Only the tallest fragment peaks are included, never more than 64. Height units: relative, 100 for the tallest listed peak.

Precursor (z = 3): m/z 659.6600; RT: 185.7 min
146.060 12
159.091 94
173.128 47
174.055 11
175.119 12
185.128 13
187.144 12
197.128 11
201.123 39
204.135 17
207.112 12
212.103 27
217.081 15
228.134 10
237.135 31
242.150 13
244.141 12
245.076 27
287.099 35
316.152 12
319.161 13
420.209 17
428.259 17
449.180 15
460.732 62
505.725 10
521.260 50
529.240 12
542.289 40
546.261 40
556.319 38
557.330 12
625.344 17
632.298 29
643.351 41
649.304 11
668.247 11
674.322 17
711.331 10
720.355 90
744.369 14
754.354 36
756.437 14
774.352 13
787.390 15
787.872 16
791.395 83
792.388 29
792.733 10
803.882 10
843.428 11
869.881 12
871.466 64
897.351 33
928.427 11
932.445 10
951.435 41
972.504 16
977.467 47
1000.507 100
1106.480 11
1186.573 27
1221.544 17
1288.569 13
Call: RSALQSIN[+0.9840]EWAAQTTDGK
Confidence in the match: 0.99
Also possible: n/a
PTMs: deamidation on N8; Chemical formula: C83H133N25O31; Precursor error: -0.9 ppm; Protein match: Serpin H1 (SERPINH1, P50454); Location: 167-184; Protein's organism: Homo sapiens
Identified fragments: y2 204.135, y3 319.161, y4 420.209, y5 521.260, y7 720.355, y8 791.395, y9 977.467, y11 1221.544, y13^2 711.331, b2 244.141, b4 428.259, b5 556.319, b6 643.351, b7 756.437, b8 871.466, b9 1000.507, b10 1186.573, y6-NH3 632.298, y6-H2O^2 316.152, y8-NH3 774.352, b6-H2O 625.344, int SI-CO 173.128, int AL 185.128, int SI 201.123, int TD 217.081, int LQ 242.150, int N[+0.9840]E 245.076, Imm-W 159.091

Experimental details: The sample is from Homo sapiens. The sample: strain: U2OS; material: whole cell lysate; method: SILAC (light vs heavy arginine), Q Exactive Top10 DDA. Cleaved with trypsin. Ion dissociation was performed by HCD.